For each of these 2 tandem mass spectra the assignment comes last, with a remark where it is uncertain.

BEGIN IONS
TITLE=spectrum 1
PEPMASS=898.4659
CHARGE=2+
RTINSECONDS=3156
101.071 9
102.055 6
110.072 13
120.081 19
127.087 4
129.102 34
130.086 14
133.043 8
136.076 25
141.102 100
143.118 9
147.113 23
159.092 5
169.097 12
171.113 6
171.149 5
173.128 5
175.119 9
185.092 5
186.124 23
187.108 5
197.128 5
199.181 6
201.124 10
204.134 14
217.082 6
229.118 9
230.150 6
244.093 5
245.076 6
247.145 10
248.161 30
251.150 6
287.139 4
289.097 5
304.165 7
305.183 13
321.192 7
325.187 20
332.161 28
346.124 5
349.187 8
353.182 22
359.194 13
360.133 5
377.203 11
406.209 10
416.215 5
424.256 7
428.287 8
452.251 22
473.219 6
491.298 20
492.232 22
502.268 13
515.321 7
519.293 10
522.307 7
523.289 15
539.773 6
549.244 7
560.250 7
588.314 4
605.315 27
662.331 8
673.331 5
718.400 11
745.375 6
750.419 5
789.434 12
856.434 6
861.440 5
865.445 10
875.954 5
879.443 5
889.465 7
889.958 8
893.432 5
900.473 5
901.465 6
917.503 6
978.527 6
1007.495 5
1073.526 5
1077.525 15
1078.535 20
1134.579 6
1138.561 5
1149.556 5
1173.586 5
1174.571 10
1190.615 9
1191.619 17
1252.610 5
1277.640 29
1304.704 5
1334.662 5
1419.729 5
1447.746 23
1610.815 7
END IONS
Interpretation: (+57.02)-KYGISLC(+57.02)QAILDETK
Estimated probability: 80%
Also possible: K(+57.02)YGISLC(+57.02)QAILDETK (prob. 10%)
The doubt is over which residue is modified.
What each peak is (best match):
- y1 +K, 147.113
- y2 +T, 248.161
- y3 +E, 377.203
- y4 +D, 492.232
- y5 +L, 605.315
- y6 +I, 718.400
- y7 +A, 789.434
- y8 +Q, 917.503
- y9 +C(+57.02), 1077.525
- y10 +L, 1190.615
- y11 +S, 1277.640
- y13 +GI, 1447.746
- y14 +Y, 1610.815
- b1 +(+57.02)-K, 186.124
- b2 +Y, 349.187
- b3 +G, 406.209
- b4 +I, 519.293
- b7 +SLC(+57.02), 879.443
- b8 +Q, 1007.495
- b9 +A, 1078.535
- b9^2, 539.773
- b10 +I, 1191.619
- b11 +L, 1304.704
- b12 +D, 1419.729
- y1-H2O, 129.102
- y1-NH3, 130.086
- y2-H2O, 230.150
- y3-H2O, 359.194
- y8-NH3, 900.473
- b2-NH3, 332.161
- b4-NH3, 502.268
- b5-H2O, 588.314
- a2, 321.192
- a4, 491.298
- parent-H2O^2, 889.465
- parent-NH3^2, 889.958
- int GI-CO, 143.118
- int GI, 171.113
- int IS-CO, 173.128
- int IS, 201.124
- int DE-CO, 217.082
- int LD, 229.118
- int DE, 245.076
- int C(+57.02)Q, 289.097
- int DET, 346.124
- int C(+57.02)QA, 360.133
- int LC(+57.02)QA, 473.219
- imm. Q, 101.071
- imm. E, 102.055
- imm. C(cam), 133.043
- imm. Y, 136.076

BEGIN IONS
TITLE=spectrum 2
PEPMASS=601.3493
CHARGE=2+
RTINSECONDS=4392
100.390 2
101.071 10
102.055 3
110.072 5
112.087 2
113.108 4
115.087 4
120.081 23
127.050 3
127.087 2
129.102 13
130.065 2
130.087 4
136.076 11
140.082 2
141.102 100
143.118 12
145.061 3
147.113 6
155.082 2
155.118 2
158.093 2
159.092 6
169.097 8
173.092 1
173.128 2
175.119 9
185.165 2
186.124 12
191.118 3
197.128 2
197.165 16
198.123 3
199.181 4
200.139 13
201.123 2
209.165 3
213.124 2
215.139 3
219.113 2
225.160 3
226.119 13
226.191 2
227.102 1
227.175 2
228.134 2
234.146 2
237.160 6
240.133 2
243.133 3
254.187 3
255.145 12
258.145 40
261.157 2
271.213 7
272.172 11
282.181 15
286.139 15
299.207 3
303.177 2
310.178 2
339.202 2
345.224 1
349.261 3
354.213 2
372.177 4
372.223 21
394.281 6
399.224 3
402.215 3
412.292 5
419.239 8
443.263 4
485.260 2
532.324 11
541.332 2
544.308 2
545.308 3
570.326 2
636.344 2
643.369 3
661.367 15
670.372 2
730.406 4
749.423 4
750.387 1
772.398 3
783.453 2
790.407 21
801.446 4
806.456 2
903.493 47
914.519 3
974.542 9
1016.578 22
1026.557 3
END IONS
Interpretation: (+57.02)-KLLEEIFPR
Estimated probability: 50%
Also possible: K(+57.02)LLEEIFPR (prob. 40%)
The doubt is over which residue is modified.
What each peak is (best match):
- y1 +R, 175.119
- y2 +P, 272.172
- y3 +F, 419.239
- y4 +I, 532.324
- y5 +E, 661.367
- y6 +E, 790.407
- y7 +L, 903.493
- y8 +L, 1016.578
- b1 +(+57.02)-K, 186.124
- b2 +L, 299.207
- b3 +L, 412.292
- b4 +E, 541.332
- b5 +E, 670.372
- b6 +I, 783.453
- y1-NH3, 158.093
- y2-NH3, 255.145
- y3-NH3, 402.215
- y6-H2O, 772.398
- b2-NH3, 282.181
- b3-H2O, 394.281
- a2, 271.213
- int LEE, 372.177
- int LLEE, 485.260
- imm. E, 102.055
- imm. R-NH3, 112.087
- imm. F, 120.081

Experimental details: The study's record names Homo sapiens and Mus musculus. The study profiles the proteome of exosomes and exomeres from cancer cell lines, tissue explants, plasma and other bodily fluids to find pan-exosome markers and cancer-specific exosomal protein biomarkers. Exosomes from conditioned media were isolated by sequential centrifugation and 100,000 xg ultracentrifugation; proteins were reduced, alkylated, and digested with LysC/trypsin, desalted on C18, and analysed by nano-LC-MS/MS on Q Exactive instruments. Digestion enzyme: trypsin. The spectra were recorded with HCD fragmentation.